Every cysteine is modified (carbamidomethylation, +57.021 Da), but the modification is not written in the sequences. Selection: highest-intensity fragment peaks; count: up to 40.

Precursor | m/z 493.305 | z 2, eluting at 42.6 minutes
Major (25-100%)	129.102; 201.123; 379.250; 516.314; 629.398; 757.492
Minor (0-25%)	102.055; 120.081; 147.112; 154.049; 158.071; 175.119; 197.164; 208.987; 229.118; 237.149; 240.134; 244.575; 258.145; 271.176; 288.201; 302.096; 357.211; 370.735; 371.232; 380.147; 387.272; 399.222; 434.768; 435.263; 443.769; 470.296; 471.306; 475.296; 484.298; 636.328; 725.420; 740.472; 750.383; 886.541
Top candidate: VEKIEVIR (99%)
Modified residues: none
Calculated monoisotopic mass: 984.5968 Da
Intensity explained: 76%
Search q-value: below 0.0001
Order not fixed by the main ion series: none
Annotated peaks: 629.398: y5, 516.314: y4, 757.492: y6, 379.250: y6++, 201.123: a2, 240.134: int(EK-H2O), 229.118: b2, 387.272: y3, 886.541: y7, 434.768: y7-H2O++, 370.735: y6-NH3++, 175.119: y1, 470.296: b4, 288.201: y2, 443.769: y7++, 357.211: b3, 435.263: y7-NH3++, 740.472: y6-NH3, 271.176: y2-NH3, 258.145: int(EK), 102.055: immonium E, 484.298: prec-H2O++

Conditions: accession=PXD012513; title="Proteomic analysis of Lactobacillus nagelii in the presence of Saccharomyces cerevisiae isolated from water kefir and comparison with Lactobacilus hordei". Sample conditions: organism: Liquorilactobacillus hordei; strain: TMW 1.1822; material: whole culture cells; treatment: none (single culture); time: 10 hour; medium: water kefir medium. The digesting enzyme was trypsin. Acquisition: HCD on Q Exactive HF.